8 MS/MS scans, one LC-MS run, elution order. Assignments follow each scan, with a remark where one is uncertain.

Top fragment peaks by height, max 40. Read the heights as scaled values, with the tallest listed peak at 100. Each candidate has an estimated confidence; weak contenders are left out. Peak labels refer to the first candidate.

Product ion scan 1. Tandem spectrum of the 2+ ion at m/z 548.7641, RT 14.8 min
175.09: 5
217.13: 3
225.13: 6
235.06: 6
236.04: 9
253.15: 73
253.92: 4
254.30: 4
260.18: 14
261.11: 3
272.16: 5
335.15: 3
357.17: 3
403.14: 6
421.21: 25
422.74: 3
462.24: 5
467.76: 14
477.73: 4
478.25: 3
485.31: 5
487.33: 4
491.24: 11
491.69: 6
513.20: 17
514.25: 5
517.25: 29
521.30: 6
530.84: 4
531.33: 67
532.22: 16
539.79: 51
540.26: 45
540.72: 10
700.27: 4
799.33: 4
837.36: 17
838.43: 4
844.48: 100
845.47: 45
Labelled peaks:
  260.18 y2
  517.25 y4
  844.48 y7
  422.74 y7²⁺
  491.24 y8²⁺
  253.15 b2
  837.36 b7
  235.06 b2-H2O
  236.04 b2-NH3
  225.13 a2
  539.79 precursor-H2O²⁺
  838.43 b7 iso1
  845.47 y7 iso1
What it could be:
  DHPETQELK	leaning, 70%
  anything else	doubtful, 30%

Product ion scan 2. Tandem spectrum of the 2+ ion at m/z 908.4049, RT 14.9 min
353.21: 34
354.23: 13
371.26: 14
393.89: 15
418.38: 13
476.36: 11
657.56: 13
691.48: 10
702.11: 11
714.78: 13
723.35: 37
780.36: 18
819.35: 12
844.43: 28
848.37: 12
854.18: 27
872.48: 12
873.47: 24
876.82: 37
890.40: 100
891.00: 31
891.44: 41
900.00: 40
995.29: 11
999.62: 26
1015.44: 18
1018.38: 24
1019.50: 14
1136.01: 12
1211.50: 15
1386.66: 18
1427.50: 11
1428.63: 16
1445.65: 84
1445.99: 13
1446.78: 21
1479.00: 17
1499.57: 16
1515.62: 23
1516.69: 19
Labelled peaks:
  702.11 y7
  1018.38 y10
  1445.65 y14
  723.35 y14²⁺
  371.26 b4
  999.62 b10
  1386.66 b14
  1515.62 b15
  1428.63 y14-NH3
  353.21 b4-H2O
  780.36 b8-H2O
  1019.50 y10 iso1
  1516.69 b15 iso1
What it could be:
  ANGQPQTTNSDSGQEPGK	fairly confident, 90%

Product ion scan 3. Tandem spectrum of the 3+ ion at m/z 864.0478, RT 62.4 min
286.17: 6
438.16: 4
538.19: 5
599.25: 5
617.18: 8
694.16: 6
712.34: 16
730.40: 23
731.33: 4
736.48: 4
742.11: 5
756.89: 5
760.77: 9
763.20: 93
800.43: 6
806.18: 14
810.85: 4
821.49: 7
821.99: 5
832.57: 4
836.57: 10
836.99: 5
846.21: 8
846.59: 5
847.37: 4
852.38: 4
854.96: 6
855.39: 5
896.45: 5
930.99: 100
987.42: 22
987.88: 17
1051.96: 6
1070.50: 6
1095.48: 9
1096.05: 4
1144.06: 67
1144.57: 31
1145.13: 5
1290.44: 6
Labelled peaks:
  760.77 y13²⁺
  930.99 y17²⁺
  987.42 y18²⁺
  1051.96 y19²⁺
  1095.48 y20²⁺
  763.20 y21³⁺
  806.18 y22³⁺
  617.18 b6
  730.40 b7
  1290.44 y11-H2O
  599.25 b6-H2O
  712.34 b7-H2O
  896.45 b9-H2O
  1144.06 y21²⁺ or b22²⁺
  731.33 b7 iso1
What it could be:
  SSEPSELPSGVIVHNDDM[Oxidation]ATGM[Oxidation]ER	fairly confident, 90%

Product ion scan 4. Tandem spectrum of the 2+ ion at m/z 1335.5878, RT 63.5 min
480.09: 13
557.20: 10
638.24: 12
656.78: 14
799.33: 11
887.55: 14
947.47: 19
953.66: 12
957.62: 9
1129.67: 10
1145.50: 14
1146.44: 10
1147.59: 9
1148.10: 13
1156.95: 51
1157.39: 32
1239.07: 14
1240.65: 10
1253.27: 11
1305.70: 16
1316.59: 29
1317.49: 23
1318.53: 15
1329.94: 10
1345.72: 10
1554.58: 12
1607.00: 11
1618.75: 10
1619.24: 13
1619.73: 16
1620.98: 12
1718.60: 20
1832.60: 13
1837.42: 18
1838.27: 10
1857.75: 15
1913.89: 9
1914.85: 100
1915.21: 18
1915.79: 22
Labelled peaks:
  799.33 y6
  1145.50 y9
  1316.59 y11
  1618.75 y14
  1913.89 y17
  957.62 y17²⁺
  1156.95 y21²⁺
  953.66 b10
  638.24 b7-H2O
  1146.44 y9 iso1
  1317.49 y11 iso1
What it could be:
  SEAAPEATPVVSSQGNAQM[Oxidation]C[Carbamidomethyl]TFESR	fairly confident, 90%

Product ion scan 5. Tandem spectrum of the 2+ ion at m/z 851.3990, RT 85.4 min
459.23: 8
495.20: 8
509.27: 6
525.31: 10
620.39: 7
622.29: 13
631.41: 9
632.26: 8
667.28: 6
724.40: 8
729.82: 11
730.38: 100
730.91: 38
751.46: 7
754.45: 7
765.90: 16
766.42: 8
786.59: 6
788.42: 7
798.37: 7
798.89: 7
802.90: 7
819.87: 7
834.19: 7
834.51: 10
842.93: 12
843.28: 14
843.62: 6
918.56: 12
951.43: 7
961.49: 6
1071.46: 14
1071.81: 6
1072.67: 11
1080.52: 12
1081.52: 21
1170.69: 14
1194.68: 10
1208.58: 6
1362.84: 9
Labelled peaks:
  495.20 y4
  1080.52 y9
  729.82 y13²⁺
  509.27 b6
  622.29 b7
  751.46 b8
  961.49 b10-H2O
  843.28 precursor-NH3²⁺
What it could be:
  GDAPPALEDLDLSNM[Oxidation]K	fairly confident, 90%

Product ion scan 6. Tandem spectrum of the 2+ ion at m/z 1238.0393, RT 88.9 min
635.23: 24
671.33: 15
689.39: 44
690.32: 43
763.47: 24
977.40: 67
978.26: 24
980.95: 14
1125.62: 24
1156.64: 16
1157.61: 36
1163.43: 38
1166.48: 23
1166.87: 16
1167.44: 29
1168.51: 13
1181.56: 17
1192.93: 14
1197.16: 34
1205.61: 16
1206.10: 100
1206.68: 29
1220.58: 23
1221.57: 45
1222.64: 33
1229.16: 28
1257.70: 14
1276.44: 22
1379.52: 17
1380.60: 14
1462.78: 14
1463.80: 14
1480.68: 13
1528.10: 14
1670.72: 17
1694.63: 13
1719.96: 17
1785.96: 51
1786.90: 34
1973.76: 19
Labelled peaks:
  635.23 y6
  763.47 y7
  977.40 y9
  1163.43 y10
  1276.44 y11
  1670.72 y14
  1973.76 y17
  1480.68 b13-H2O
  1694.63 b15-H2O
  1181.56 y21²⁺ or b11-H2O
  1229.16 precursor-H2O²⁺
  978.26 y9 iso1
What it could be:
  ILTSSGDMSC[Carbamidomethyl]M[Oxidation]LWDVQSGSQEK	fairly confident, 85%
  anything else	doubtful, 15%

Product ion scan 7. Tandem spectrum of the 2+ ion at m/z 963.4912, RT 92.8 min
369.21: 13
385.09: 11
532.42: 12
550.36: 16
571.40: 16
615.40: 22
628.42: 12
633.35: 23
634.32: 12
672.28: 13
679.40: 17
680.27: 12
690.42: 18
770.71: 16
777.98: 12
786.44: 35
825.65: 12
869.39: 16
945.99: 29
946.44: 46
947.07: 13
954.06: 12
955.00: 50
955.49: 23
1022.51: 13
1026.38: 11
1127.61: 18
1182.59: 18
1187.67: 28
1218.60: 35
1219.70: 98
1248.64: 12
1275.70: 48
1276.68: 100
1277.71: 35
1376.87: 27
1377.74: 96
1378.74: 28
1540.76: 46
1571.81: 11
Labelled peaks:
  679.40 y6
  1022.51 y9
  1218.60 y11
  1275.70 y12
  1376.87 y13
  770.71 y14²⁺
  550.36 b5
  369.21 b4-H2O
  532.42 b5-H2O
  633.35 b6-H2O
  690.42 b7-H2O
  1219.70 a12
  634.32 b6-H2O iso1
What it could be:
  ATTLYTGPVDDIYAQGIK	fairly confident, 90%

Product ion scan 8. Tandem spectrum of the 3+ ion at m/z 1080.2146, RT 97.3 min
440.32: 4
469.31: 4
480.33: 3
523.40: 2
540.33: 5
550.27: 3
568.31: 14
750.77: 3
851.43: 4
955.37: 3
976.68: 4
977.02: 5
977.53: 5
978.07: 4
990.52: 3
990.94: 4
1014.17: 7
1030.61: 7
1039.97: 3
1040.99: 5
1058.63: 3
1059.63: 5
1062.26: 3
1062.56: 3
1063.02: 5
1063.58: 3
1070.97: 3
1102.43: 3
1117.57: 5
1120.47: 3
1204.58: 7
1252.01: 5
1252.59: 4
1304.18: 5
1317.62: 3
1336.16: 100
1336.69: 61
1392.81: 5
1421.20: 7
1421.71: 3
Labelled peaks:
  1252.01 y23²⁺
  1336.16 y25²⁺
  1392.81 y26²⁺
  1421.20 y27²⁺
  568.31 b6
  851.43 b9
  1336.69 b14
  550.27 b6-H2O
What it could be:
  VVAQGLPADSTPLSAVMTPRPDTM[Oxidation]LPTDSVR	fairly confident, 85%
  VVAQGLPADSTPLSAVM[Oxidation]TPRPDTMLPTDSVR	doubtful, 5%
These differ only in where the modification sits.

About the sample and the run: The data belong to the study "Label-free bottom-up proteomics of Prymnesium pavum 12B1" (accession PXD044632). Source species: Prymnesium parvum. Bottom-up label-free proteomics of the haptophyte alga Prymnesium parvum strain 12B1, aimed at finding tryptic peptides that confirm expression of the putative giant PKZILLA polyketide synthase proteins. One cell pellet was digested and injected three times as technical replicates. The sample was digested using trypsin. Instrument: Orbitrap Fusion; fragmentation: CID. Fragment tolerance: 0.5 m/z.